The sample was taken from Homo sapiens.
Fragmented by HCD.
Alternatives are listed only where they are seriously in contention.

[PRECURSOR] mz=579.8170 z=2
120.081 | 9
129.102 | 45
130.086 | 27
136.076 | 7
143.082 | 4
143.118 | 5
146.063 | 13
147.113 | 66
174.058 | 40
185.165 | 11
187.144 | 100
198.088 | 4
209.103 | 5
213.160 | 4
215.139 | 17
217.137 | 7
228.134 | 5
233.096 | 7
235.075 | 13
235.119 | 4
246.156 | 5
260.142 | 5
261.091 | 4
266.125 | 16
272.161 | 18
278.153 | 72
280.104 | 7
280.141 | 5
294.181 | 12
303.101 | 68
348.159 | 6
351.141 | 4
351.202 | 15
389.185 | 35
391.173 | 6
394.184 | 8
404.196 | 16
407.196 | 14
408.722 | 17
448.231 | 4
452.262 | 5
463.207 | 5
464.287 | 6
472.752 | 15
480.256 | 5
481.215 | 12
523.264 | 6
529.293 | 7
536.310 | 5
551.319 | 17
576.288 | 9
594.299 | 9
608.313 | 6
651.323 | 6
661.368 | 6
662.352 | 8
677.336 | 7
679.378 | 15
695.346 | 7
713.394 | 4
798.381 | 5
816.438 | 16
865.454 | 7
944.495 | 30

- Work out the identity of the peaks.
  147.113: y1 +K | 294.181: y2 +F | 351.202: y3 +G | 464.287: y4 +I | 551.319: y5 +S | 679.378: y6 +Q | 816.438: y7 +H | 408.722: y7^2 | 944.495: y9 +GA | 472.752: y9^2 | 529.293: y10^2 +L | 215.139: b2 +TL | 272.161: b3 +G | 480.256: b5 +AH | 608.313: b6 +Q | 695.346: b7 +S | 865.454: b9 +IG | 129.102: y1-18 | 130.086: y1-17 | 661.368: y6-18 | 662.352: y6-17 | 677.336: b7-18 | 187.144: a2 | 452.262: a5 | 209.103: internal-AH | 266.125: internal-HQ | 394.184: internal-GAHQ | 120.081: imm(F)

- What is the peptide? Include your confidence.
  TLGAHQSIGFK
P(correct): 0.99

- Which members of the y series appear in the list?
  y1, y2, y3, y4, y5, y6, y7, y9 and y10.

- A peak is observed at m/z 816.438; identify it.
  Peak at m/z 816.438, assigned y7: the last 7 residues (HQSIGFK), charge 1+.